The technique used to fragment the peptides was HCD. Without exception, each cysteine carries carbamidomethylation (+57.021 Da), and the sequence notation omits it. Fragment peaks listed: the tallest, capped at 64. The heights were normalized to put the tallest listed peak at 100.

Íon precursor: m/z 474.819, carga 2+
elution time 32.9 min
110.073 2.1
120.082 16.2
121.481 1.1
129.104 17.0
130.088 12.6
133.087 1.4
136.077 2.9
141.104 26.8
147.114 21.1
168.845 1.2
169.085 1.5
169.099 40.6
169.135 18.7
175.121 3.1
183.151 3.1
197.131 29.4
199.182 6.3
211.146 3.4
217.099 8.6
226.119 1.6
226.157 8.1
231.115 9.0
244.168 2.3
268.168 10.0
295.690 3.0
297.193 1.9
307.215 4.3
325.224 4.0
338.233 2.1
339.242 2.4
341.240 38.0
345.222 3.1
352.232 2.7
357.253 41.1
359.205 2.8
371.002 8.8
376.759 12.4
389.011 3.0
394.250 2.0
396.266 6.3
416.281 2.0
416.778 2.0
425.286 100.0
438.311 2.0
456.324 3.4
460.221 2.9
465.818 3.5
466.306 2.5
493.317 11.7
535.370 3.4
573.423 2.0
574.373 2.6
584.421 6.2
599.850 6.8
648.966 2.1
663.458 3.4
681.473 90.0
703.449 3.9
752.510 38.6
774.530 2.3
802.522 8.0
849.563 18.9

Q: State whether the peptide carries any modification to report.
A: No, none.

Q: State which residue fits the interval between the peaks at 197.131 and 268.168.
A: Spacing 71.037 -> alanine (A), residue mass 71.037.

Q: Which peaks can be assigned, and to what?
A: 147.114 is y1, 357.253 is y3, 456.324 is y4, 584.421 is y5, 681.473 is y6, 341.240 is y6^2+, 752.510 is y7, 376.759 is y7^2+, 849.563 is y8, 425.286 is y8^2+, 197.131 is b2, 268.168 is b3, 493.317 is b5, 345.222 is b7^2+, 802.522 is b8, 129.104 is y1-H2O, 130.088 is y1-NH3, 339.242 is y3-H2O, 438.311 is y4-H2O, 574.373 is b6-H2O, 169.135 is a2, 774.530 is a8, 465.818 is parent-H2O^2+, 466.306 is parent-NH3^2+, 141.104 is internal PA-CO, 169.099 is internal PA, 183.151 is internal PI-CO, 211.146 is internal PI, 226.157 is internal PK, 297.193 is internal APK, 325.224 is internal PKV, 394.250 is internal PAPK, 396.266 is internal APKV

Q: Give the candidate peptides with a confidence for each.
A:
- VPAPKVPIK | 99%

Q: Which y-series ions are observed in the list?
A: y1, y3, y4, y5, y6, y7 and y8.

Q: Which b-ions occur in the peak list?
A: b2, b3, b5, b7 and b8.

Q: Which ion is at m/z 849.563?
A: The signal at m/z 849.563 corresponds to y8, namely the last 8 residues (PAPKVPIK), charge 1+.